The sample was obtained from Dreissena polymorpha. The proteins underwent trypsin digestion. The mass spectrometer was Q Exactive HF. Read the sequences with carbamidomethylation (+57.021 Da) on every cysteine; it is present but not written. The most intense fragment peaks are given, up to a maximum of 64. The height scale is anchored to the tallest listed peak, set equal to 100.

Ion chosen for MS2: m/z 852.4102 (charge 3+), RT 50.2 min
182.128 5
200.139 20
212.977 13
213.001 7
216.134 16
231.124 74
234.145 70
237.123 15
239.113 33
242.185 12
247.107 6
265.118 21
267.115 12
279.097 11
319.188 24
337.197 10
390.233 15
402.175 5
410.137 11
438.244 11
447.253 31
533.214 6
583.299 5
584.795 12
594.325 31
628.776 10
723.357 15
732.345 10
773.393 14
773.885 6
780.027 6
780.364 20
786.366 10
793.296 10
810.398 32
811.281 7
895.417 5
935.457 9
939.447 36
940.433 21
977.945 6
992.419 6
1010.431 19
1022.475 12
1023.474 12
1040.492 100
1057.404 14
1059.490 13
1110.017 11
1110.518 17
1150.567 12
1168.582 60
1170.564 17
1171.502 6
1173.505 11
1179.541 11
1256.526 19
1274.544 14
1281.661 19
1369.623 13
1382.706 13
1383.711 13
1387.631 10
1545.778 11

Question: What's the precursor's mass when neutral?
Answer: Applying (m/z − 1.00728) × 3 yields 2554.209 Da.

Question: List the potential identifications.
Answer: AKHTYMYDYTIKTESEFGGVSK (0.99)

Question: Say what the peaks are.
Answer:
182.128 b2-H2O
200.139 b2
216.134 y2-H2O
234.145 y2
237.123 int(TY-CO)
239.113 int(HT)
242.185 int(IK)
247.107 int(TY-H2O)
265.118 int(TY)
279.097 int(YD)
319.188 b3-H2O
337.197 b3
390.233 y4
402.175 int(HTY)
410.137 int(MYD)
438.244 b4
447.253 y5
533.214 int(HTYM)
583.299 b5-H2O
584.795 y11^2
594.325 y6
628.776 b10-H2O^2
723.357 y7
732.345 b6
773.393 y14^2
810.398 y8
895.417 b7
939.447 y9
977.945 y17^2
992.419 b8-H2O
1010.431 b8
1022.475 y10-H2O
1023.474 y10-NH3
1040.492 y10
1059.490 y18^2
1110.017 y19^2
1110.518 y19^2 isotope
1150.567 y11-H2O
1168.582 y11
1173.505 b9
1256.526 b10-H2O
1274.544 b10
1281.661 y12
1369.623 b11-H2O
1382.706 y13
1383.711 y13 isotope
1387.631 b11
1545.778 y14

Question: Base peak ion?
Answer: m/z 1040.492 is assigned as y10, that is, the last 10 residues (TESEFGGVSK), charge 1+.

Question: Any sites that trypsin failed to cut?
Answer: 2 altogether: after K2 and K12.

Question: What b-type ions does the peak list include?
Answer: b2, b3, b4, b6, b7, b8, b9, b10 and b11.